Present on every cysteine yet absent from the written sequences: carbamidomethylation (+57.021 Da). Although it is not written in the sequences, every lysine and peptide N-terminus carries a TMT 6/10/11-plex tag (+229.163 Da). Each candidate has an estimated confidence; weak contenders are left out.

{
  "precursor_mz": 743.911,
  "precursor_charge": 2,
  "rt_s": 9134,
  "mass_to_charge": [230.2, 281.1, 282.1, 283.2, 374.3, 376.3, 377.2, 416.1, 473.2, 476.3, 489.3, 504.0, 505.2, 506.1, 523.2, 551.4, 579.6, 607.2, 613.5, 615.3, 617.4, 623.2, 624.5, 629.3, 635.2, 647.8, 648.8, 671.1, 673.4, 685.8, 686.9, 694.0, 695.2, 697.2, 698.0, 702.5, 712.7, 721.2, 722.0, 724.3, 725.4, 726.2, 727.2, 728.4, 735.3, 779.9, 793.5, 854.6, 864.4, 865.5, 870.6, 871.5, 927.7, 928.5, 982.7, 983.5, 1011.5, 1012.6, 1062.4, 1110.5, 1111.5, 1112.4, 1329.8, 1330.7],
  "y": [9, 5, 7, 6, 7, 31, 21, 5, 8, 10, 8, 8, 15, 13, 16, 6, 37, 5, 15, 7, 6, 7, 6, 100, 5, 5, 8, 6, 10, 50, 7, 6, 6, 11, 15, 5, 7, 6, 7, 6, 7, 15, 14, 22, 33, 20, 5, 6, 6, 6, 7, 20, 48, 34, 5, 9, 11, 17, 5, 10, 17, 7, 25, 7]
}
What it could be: {"FVFTEEEK": "98%"}
Modified residues: only the fixed ones
Chemical formula: C64[13C]8H109N11[15N]2O20
Share of listed intensity explained: 17%
Cleavages seen: 6 of 7
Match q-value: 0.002
Peaks accounted for:
376.3 → y1
377.2 → b1
476.3 → b2
505.2 → y2
617.4 → y3-NH3
623.2 → b3
724.3 → b4
864.4 → y5
1011.5 → y6
1110.5 → y7
1111.5 → b7
1112.4 → b7 M+1

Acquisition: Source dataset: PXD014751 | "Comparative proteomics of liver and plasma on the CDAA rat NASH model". The origin of the sample is Rattus norvegicus. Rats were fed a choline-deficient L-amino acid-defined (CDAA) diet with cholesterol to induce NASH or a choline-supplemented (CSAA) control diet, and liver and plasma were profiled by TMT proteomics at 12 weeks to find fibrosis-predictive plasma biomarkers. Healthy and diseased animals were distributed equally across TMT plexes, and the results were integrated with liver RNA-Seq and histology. Conditions of this sample: strain: Han Wistar (RjHan:WI); time: 12 weeks on diet; diet: CDAA and CSAA animals mixed in one TMT plex. Peptides were produced with trypsin as the protease. MS instrument: Orbitrap Fusion Lumos | fragmentation: CID. Fragment m/z values are accurate only to about 0.5.